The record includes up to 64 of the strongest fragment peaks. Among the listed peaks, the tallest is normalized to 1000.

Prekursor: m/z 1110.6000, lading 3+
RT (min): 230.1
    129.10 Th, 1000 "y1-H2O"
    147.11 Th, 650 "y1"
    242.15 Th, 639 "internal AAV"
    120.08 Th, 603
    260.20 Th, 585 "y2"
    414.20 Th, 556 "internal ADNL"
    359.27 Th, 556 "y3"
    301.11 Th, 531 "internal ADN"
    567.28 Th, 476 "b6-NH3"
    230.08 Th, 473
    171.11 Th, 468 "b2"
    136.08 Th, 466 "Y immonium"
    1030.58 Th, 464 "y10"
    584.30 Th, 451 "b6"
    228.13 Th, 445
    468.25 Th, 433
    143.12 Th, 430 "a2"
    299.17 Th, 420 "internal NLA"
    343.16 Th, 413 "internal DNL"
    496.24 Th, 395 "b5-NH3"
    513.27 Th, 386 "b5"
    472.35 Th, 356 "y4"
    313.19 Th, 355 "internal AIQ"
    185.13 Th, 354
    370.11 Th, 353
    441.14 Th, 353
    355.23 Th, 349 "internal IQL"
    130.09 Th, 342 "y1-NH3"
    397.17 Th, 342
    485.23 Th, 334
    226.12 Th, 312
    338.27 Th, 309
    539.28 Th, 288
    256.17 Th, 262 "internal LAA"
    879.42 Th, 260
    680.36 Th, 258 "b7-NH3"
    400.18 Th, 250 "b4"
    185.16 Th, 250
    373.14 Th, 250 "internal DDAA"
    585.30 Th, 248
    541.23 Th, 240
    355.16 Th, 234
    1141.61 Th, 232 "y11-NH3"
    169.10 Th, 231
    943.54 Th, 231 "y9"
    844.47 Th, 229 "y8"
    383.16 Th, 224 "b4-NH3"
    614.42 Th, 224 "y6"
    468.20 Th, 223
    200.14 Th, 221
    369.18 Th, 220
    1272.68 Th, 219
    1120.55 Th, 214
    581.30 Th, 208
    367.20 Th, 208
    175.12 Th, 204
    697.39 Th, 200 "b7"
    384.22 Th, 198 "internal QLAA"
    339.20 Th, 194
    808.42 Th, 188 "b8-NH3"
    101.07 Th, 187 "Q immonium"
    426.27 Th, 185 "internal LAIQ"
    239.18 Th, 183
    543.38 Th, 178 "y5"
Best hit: VADNLAIQLAAVTEDKYEILQSVDDAAIVIK at M+1 [strong, 85%]
Mods: none; Molecular formula: C148H246N36O50; Monoisotopic mass: 3327.7814 Da; Protein: Interleukin enhancer-binding factor 3 (ILF3, Q12906); Location: 128-158; Order not fixed by the main ion series: V1-A2, D3-N4, Q8-Q21

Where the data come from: Sample: Homo sapiens. Sample details: material: peripheral blood mononuclear cells; treatment: inflammatory stimulation plus dexamethasone; extract: nuclear proteins; method: Q Exactive LC-MS/MS. Digestion: trypsin. Fragmentation used: HCD.